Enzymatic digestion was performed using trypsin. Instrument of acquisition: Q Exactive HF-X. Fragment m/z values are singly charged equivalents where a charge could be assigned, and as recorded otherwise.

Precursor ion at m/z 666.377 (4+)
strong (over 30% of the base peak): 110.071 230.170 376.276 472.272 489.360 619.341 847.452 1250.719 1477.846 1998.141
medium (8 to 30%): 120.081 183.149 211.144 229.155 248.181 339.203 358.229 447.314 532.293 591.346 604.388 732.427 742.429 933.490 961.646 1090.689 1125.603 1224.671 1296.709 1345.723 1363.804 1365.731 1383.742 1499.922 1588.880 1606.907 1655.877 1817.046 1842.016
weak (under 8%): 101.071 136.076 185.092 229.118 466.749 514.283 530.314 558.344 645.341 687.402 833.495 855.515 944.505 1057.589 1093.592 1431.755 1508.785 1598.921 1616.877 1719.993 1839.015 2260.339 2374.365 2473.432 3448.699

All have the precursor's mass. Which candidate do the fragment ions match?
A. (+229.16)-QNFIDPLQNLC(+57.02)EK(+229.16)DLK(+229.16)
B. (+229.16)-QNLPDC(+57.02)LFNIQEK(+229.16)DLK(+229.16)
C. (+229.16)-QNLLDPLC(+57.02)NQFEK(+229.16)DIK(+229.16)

A fits best. b and y ions matched: 15 for A, 7 for B and 7 for C.

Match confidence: 99%
Fragment matches: {"101.071": "Q immonium", "120.081": "F immonium", "183.149": "int PL-CO", "211.144": "int PL", "229.118": "int ID", "230.170": "intact tag", "339.203": "int PLQ", "358.229": "b1", "376.276": "y1", "472.272": "b2", "489.360": "y2", "591.346": "a3", "604.388": "y3", "619.341": "b3", "732.427": "b4", "847.452": "b5", "944.505": "b6", "961.646": "y4", "1057.589": "b7", "1090.689": "y5", "1250.719": "y6", "1363.804": "y7", "1477.846": "y8", "1588.880": "y9-NH3"}